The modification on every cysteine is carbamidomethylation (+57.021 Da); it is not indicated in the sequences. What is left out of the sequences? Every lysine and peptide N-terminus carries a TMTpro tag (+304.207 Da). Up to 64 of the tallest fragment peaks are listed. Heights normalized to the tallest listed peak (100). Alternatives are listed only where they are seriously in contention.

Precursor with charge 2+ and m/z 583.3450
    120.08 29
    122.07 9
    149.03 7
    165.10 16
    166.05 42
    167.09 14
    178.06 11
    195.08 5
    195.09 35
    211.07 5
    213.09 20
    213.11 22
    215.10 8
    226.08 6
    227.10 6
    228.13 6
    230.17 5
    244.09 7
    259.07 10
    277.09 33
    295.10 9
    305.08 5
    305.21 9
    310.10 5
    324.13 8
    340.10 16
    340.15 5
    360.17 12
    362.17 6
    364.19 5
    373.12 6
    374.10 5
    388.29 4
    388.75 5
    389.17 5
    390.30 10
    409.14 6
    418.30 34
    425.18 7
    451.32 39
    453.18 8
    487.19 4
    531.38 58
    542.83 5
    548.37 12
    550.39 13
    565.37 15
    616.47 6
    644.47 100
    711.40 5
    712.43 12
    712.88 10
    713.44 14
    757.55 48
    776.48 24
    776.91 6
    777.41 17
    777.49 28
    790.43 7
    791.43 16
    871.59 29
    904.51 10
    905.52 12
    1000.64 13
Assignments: 166.05 (y1+) | 295.10 (y2+) | 409.14 (y3+) | 418.30 (b1+) | 531.38 (b2+) | 644.47 (b3+) | 757.55 (b4+) | 871.59 (b5+) | 1000.64 (b6+) | 277.09 (y2-H2O+) | 390.30 (a1+) | 616.47 (a3+) | 226.08 (internal NE-H2O) | 228.13 (internal LN) | 244.09 (internal NE) | 305.21 (tag ion)
Interpretation: ILLLNEM[+15.9949] - 0.99
PTMs: oxidation on M7; Molecular formula: C46[13C]7H93N9[15N]2O15S; Calculated mass: 1164.6749 Da; Precursor mass error: +0.5 ppm; Matched intensity: 43%; Bond coverage: 6 of 6; Source protein: Glycogen debranching enzyme (Agl, F8VPN4); Position in protein: 9-15; Organism: Mus musculus; Order not fixed by the main ion series: none

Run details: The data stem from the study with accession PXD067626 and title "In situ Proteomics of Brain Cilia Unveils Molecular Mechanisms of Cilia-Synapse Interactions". The sample was obtained from Mus musculus. Proteolysis was carried out with trypsin. The spectra were recorded with HCD fragmentation.